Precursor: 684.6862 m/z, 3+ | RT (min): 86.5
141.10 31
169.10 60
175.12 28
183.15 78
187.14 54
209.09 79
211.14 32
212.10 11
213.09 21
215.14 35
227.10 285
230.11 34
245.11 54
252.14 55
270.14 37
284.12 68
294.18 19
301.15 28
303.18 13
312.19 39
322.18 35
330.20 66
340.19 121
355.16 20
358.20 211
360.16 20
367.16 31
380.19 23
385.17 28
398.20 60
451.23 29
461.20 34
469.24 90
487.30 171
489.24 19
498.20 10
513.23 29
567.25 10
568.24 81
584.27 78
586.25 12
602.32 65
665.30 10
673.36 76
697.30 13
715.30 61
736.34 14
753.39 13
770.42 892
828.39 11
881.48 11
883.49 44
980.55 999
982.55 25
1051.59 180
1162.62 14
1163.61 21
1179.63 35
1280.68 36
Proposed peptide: (ac)-TTLMDPATQAPLPADAIQR (prob. 0.99)
Formula: C88H146N24O30S | Share of listed intensity explained: 87% | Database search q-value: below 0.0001 | Source protein: NECAP PHear domain-containing protein (SMACR_01797, A0A8S9A892) | Position in protein: 2-20 | Protein's organism: Sordaria macrospora | Order taken from the database: T1-T2, D5-A7, A16-I17
Marked peaks: y1 at 175.12 | y2 at 303.18 | y4 at 487.30 | y5 at 602.32 | y6 at 673.36 | y7 at 770.42 | y8 at 883.49 | y9 at 980.55 | y10 at 1051.59 | y11 at 1179.63 | y12 at 1280.68 | b2 at 245.11 | b3 at 358.20 | b4 at 489.24 | y7-NH3 at 753.39 | y11-NH3 at 1162.62 | b2-H2O at 227.10 | b3-H2O at 340.19 | b5-H2O at 586.25 | a3 at 330.20 | PA-CO internal at 141.10 | PA internal at 169.10 | PL-CO internal at 183.15 | TL-CO internal at 187.14 | PL internal at 211.14 | TQ-H2O internal at 212.10 | DP internal at 213.09 | TL internal at 215.14 | TQ internal at 230.11 | PAT-H2O internal at 252.14 | PAT internal at 270.14 | DPA internal at 284.12 | ATQ internal at 301.15 | PADA internal at 355.16 | LMD internal at 360.16 | DPAT internal at 385.17 | PATQ internal at 398.20 | TLMD internal at 461.20 | PATQA internal at 469.24

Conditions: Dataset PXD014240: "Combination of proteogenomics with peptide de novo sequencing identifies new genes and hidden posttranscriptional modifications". The specimen is from Sordaria macrospora. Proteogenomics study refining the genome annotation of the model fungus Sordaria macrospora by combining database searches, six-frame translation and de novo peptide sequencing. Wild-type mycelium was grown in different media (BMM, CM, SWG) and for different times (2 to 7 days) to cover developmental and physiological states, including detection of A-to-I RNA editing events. Sample conditions: strain: R19027 (wild type); genotype: wild type; genome: PRJNA391581; material: mycelium; time: 7 days; medium: BMM liquid medium; method: trypsin digestion, pH 8. Protease used: trypsin.